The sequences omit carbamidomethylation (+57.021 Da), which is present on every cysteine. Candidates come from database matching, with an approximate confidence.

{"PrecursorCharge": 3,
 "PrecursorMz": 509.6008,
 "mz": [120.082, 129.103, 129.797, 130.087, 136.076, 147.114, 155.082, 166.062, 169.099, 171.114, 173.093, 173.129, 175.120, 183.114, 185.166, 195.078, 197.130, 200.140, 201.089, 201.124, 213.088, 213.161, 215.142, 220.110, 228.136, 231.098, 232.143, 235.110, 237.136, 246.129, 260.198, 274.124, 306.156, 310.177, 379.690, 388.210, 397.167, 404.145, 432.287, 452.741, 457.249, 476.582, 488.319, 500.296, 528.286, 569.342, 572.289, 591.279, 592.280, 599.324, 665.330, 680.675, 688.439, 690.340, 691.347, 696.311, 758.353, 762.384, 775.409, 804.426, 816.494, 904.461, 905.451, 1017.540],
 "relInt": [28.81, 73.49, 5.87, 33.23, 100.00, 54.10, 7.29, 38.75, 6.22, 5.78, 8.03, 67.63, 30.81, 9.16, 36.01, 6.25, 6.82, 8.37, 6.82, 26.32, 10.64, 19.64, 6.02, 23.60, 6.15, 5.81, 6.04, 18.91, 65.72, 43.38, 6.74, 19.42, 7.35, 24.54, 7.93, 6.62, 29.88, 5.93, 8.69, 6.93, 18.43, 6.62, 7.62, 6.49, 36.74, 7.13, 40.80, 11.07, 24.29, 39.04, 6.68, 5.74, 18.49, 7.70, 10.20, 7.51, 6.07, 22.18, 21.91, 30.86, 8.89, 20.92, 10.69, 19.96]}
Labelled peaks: 136.076 is immonium Y, 129.103 is y1-H2O, 237.136 is b2, 147.114 is y1, 130.087 is y1-NH3, 397.167 is b3, 904.461 is y8, 1017.540 is y9, 432.287 is y4, 569.342 is y5, 260.198 is y2
Match: VHCLLGDYHTALK - very strong
Modifications: only the fixed ones | Formula: C68H107N19O19S | Calculated mass: 1525.7711 Da | Mass error: +6.2 ppm | Matched intensity: 33% | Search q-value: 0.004 | Precursor neutral mass: 1525.781 Da | Order taken from the database: V1-H2, G6-Y8, T10-A11

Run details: The sample was sourced from Arabidopsis thaliana. Soluble proteins from ground 6 DAS seedlings in HEPES buffer, short SDS-PAGE, in-gel trypsin digestion; nanoLC on a 40 cm C18 column, 60 min gradient, Q Exactive HF DDA (top 30). Sample conditions: strain: Col-0; genotype: wild type; material: seedlings (cotyledons); treatment: none (no lincomycin); time: 6 days after sowing; extract: soluble protein fraction. The digestion used trypsin.